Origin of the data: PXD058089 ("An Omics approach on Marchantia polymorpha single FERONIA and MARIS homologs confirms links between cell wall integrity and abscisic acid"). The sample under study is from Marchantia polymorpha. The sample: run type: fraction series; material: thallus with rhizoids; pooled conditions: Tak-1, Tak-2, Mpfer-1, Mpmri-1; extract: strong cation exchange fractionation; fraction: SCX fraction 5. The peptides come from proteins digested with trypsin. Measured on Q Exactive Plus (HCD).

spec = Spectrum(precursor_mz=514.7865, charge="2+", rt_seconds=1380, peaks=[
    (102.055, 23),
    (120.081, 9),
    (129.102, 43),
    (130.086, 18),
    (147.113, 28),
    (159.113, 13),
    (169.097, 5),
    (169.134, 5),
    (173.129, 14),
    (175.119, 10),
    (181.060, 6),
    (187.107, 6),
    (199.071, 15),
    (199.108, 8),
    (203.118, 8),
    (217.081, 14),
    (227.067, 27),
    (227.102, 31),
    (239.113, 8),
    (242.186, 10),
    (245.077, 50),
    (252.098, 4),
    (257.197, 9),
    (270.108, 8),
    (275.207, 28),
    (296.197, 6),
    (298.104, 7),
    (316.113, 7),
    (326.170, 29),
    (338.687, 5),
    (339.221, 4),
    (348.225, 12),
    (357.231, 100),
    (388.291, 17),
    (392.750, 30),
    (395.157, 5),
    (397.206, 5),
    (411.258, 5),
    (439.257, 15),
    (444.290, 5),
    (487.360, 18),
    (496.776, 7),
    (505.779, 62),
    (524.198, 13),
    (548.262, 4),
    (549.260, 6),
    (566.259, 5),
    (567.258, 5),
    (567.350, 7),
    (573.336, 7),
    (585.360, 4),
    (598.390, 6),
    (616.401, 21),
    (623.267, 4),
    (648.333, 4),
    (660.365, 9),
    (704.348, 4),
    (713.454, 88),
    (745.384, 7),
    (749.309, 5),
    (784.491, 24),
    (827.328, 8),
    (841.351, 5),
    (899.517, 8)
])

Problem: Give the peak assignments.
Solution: 147.113 (y1+), 275.207 (y2+), 388.291 (y3+), 487.360 (y4+), 616.401 (y5+), 713.454 (y6+), 357.231 (y6++), 784.491 (y7+), 392.750 (y7++), 899.517 (y8+), 245.077 (b2+), 316.113 (b3+), 129.102 (y1-H2O+), 130.086 (y1-NH3+), 257.197 (y2-H2O+), 598.390 (y5-H2O+), 348.225 (y6-H2O++), 227.067 (b2-H2O+), 298.104 (b3-H2O+), 395.157 (b4-H2O+), 524.198 (b5-H2O+), 623.267 (b6-H2O+), 102.055 (a1+), 217.081 (a2+), 505.779 (precursor-H2O++), 169.097 (int. AP), 199.108 (int. PE-CO), 227.102 (int. PE), 242.186 (int. IK), 326.170 (int. PEV), 397.206 (int. APEV), 439.257 (int. PEVI), 567.350 (int. PEVIK)

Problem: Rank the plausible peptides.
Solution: EDAPEVIKK - 99%